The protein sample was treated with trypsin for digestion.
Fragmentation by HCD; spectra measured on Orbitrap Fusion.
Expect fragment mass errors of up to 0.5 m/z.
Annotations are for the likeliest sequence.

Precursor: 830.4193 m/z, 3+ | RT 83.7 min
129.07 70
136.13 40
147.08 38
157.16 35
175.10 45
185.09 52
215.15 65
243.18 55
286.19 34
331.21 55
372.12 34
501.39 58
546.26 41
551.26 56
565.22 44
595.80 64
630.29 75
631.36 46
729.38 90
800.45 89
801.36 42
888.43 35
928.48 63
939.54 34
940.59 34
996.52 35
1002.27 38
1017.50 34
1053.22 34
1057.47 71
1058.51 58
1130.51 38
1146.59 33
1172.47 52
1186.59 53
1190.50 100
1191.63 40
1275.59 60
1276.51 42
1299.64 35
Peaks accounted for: 147.08 y1+ +K, 331.21 y3+ +LA, 501.39 y5+ +AV, 630.29 y6+ +E, 729.38 y7+ +V, 800.45 y8+ +A, 928.48 y9+ +Q, 1057.47 y10+ +E, 1186.59 y11+ +E, 1299.64 y12+ +L, 243.18 b2+ +EL, 1190.50 b10+, 595.80 b10++, 129.07 y1-H2O+, 372.12 b3-H2O+, 215.15 a2+, 1172.47 b10-H2O+ or b21++, 801.36 y8+ M+1, 1058.51 y10+ M+1, 1191.63 b10+ M+1
Proposed sequence: ELM[+15.9949]DNMRNVALEEQAVEAVLAK - toss-up; ELMDNM[+15.9949]RNVALEEQAVEAVLAK - toss-up
Positional isomers that this scan does not fully resolve.
Observed mass: 2488.236 Da